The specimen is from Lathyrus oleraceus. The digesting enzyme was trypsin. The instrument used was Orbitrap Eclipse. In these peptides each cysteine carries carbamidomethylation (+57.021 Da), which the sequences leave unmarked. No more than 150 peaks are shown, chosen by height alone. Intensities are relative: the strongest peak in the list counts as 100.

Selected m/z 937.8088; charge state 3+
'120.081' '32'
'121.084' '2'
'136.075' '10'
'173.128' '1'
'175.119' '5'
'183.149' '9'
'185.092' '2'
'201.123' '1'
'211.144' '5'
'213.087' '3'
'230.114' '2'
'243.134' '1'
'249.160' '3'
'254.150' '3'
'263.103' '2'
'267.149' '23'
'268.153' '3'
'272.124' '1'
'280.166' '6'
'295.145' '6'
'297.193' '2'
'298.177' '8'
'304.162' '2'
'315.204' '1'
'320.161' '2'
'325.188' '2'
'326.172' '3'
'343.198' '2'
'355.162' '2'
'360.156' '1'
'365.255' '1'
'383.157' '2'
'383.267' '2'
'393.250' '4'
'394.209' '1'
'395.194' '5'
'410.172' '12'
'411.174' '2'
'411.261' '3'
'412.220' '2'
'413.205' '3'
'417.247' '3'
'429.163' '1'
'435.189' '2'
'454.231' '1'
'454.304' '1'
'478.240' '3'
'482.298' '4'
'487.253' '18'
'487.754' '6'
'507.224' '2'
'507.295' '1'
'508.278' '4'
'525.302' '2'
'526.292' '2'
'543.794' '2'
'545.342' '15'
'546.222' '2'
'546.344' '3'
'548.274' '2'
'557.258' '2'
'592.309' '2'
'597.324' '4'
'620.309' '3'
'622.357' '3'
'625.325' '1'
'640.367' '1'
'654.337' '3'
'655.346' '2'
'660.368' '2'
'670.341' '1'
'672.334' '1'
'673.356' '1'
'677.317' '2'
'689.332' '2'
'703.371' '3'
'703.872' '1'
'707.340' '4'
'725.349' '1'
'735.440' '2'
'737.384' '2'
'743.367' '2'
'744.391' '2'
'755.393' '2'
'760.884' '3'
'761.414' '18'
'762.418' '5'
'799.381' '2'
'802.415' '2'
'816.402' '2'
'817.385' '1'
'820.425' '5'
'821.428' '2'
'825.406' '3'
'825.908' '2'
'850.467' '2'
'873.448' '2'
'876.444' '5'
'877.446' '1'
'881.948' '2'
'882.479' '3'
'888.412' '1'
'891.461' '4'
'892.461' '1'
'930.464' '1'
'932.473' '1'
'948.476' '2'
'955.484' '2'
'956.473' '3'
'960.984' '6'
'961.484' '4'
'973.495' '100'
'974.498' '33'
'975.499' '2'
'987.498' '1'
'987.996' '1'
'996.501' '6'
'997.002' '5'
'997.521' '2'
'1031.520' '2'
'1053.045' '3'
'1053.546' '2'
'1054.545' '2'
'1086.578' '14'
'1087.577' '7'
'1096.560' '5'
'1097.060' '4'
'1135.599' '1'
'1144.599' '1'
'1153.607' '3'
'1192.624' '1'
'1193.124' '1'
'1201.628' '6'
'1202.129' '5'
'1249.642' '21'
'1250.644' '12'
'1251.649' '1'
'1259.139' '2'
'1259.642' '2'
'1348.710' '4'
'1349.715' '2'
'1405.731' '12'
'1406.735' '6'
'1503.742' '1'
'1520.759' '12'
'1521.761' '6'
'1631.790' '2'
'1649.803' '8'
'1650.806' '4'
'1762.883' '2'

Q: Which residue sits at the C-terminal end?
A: The residue is arginine (R).

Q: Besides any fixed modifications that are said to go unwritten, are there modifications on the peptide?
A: Yes, modified as follows: deamidation on N13.

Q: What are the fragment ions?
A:
* 120.081 = immonium F
* 121.084 = immonium F isotope
* 136.075 = immonium Y
* 173.128 = internal LS-CO
* 175.119 = y1
* 183.149 = internal PL-CO
* 185.092 = internal DP-CO
* 201.123 = internal LS
* 211.144 = internal PL
* 213.087 = internal DP
* 230.114 = internal AGT
* 243.134 = internal IE
* 263.103 = internal FD
* 267.149 = a2
* 268.153 = a2 isotope
* 272.124 = internal N(deam)GV
* 280.166 = internal PLS-H2O
* 295.145 = b2
* 298.177 = internal PLS
* 304.162 = y2
* 320.161 = internal GVY
* 326.172 = internal DPL
* 343.198 = internal LAGT
* 360.156 = internal FDP
* 410.172 = b3
* 411.174 = b3 isotope
* 411.261 = internal PLSL
* 413.205 = internal DPLS
* 417.247 = y3
* 429.163 = internal PDTD
* 435.189 = internal N(deam)GVY
* 482.298 = internal PLSLA
* 487.253 = y8++
* 487.754 = y8++ isotope
* 507.224 = b4
* 543.794 = y9++
* 545.342 = y4
* 546.344 = y4 isotope
* 557.258 = internal PDTDK
* 620.309 = b5
* 625.325 = y10++
* 660.368 = y5
* 670.341 = internal PDTDKL
* 689.332 = b6-H2O
* 703.371 = y12++
* 703.872 = y12++ isotope
* 707.340 = b6
* 744.391 = y6-NH3
* 760.884 = y13++
* 761.414 = y6
* 762.418 = y6 isotope
* 802.415 = b7-H2O
* 816.402 = y14-H2O++
* 820.425 = b7
* 821.428 = b7 isotope
* 825.406 = y14++
* 825.908 = y14++ isotope
* 873.448 = b8-H2O
* 876.444 = y7
* 877.446 = y7 isotope
* 881.948 = y15++
* 891.461 = b8
* 892.461 = b8 isotope
* 932.473 = y16++
* 948.476 = b9
* 955.484 = y8-H2O
* 956.473 = y8-NH3
* 960.984 = y17++
* 961.484 = y17++ isotope
* 973.495 = y8
* 974.498 = y8 isotope
* 975.499 = y8 2nd isotope
* 987.498 = y18-H2O++
* 987.996 = y18-H2O++ isotope
* 996.501 = y18++
* 997.002 = y18++ isotope
* 1031.520 = b10-H2O
* 1053.045 = y19++
* 1053.546 = y19++ isotope
* 1086.578 = y9
* 1087.577 = y9 isotope
* 1096.560 = y20++
* 1097.060 = y20++ isotope
* 1144.599 = b11-H2O
* 1192.624 = y22-H2O++
* 1193.124 = y22-H2O++ isotope
* 1201.628 = y22++
* 1202.129 = y22++ isotope
* 1249.642 = y10
* 1250.644 = y10 isotope
* 1251.649 = y10 2nd isotope
* 1259.139 = y23++
* 1259.642 = y23++ isotope
* 1348.710 = y11
* 1349.715 = y11 isotope
* 1405.731 = y12
* 1406.735 = y12 isotope
* 1503.742 = y13-NH3
* 1520.759 = y13
* 1521.761 = y13 isotope
* 1631.790 = y14-H2O
* 1649.803 = y14
* 1650.806 = y14 isotope
* 1762.883 = y15

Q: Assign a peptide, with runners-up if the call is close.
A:
- FFDPLSLAGTIEN(deam)GVYIPDTDKLER - high

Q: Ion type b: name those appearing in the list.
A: b2, b3, b4, b5, b6, b7, b8 and b9.

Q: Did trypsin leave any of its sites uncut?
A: 1, located after K22.

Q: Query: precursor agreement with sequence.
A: A theoretical m/z of 937.8078 puts the error at +1.1 ppm.